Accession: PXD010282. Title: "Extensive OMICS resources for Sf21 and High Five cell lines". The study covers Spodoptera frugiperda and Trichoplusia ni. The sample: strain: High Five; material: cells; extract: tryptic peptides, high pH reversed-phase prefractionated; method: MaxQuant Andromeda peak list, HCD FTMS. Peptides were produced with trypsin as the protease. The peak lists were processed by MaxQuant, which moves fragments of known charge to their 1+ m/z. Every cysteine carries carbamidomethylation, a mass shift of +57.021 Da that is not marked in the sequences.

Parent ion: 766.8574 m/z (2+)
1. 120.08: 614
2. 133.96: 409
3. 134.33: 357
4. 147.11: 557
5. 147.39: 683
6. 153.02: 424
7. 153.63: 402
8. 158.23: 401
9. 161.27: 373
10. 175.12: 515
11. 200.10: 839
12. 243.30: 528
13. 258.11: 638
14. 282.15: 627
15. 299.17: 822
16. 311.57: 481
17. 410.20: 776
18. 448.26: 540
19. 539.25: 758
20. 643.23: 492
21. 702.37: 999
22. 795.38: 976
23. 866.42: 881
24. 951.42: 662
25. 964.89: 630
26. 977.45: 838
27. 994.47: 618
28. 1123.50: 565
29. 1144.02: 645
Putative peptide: (pyro)-QVAQEQAAM(ox)EGLMK
Probability correct: 95%
PTMs: cyclisation to pyroglutamate on the N-terminus and oxidation on M9 | Monoisotopic mass: 1531.7011 Da | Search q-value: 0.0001 | Residues whose order the peaks leave open: Q1-A3, A8-E10, G11-M13
Annotation:
| m/z | ion |
|---|---|
| 147.11 | y1 |
| 282.15 | b3 |
| 299.17 | int. VAQ |
| 410.20 | b4 |
| 448.26 | y4 |
| 539.25 | b5 |
| 795.38 | y7 |
| 866.42 | y8 |
| 977.45 | y9-NH3 |
| 994.47 | y9 |
| 1123.50 | y10 |